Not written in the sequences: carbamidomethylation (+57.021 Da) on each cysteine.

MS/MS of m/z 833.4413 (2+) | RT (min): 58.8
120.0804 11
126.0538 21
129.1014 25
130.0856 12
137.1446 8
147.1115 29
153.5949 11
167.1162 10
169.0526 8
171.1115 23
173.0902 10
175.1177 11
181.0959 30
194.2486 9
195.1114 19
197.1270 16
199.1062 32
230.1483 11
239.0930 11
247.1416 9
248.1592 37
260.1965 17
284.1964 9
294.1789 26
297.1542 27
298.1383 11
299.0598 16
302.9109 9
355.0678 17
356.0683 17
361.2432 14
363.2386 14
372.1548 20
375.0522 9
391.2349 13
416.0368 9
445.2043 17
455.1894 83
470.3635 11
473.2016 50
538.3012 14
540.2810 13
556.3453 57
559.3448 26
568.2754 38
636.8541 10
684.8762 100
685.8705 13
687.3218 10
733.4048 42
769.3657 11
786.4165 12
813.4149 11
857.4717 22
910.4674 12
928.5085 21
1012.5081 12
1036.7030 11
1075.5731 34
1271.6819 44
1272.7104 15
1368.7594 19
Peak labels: 120.0804 (imm(F)), 129.1014 (y_1-H2O), 130.0856 (y_1-NH3), 147.1115 (y_1), 173.0902 (a_2), 260.1965 (y_2), 294.1789 (internal-PPV), 297.1542 (internal-PAQ), 298.1383 (b_3), 391.2349 (internal-PPPV), 538.3012 (y_10(2+)), 556.3453 (y_5), 684.8762 (y_13(2+)), 733.4048 (y_14(2+)), 857.4717 (y_8), 928.5085 (y_9), 1075.5731 (y_10), 1271.6819 (y_12), 1368.7594 (y_13)
Candidates:
1) EAPPPVFAATEPAQIK - 99%
Modified residues: none | Precursor error: -5.6 ppm | Cleavages seen: 9 of 15 | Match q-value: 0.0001 | Source protein: Haloacid dehalogenase, subfamily IA (NITMOv2_2468, A0A0K2GD49) | Position in protein: 56-71 | Neutral mass: 1664.868 Da | Residues whose order the peaks leave open: E1-A2, P5-V6, A9-E11, P12-Q14

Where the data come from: The analysed material came from Nitrospira moscoviensis. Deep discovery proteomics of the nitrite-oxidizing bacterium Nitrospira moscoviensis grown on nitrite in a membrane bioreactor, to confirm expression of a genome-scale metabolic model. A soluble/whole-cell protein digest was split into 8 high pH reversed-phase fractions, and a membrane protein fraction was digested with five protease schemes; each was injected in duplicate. Recorded for this sample: run type: fraction series; strain: M-1; genome: NZ_CP011801.1; material: cells; medium: NOB mineral salts medium with nitrite; setting: membrane bioreactor, steady state; extract: soluble protein fraction, high pH reversed-phase fractionated; fraction: high pH fraction 4. The proteins were cleaved with trypsin. The instrument in this experiment was Q Exactive.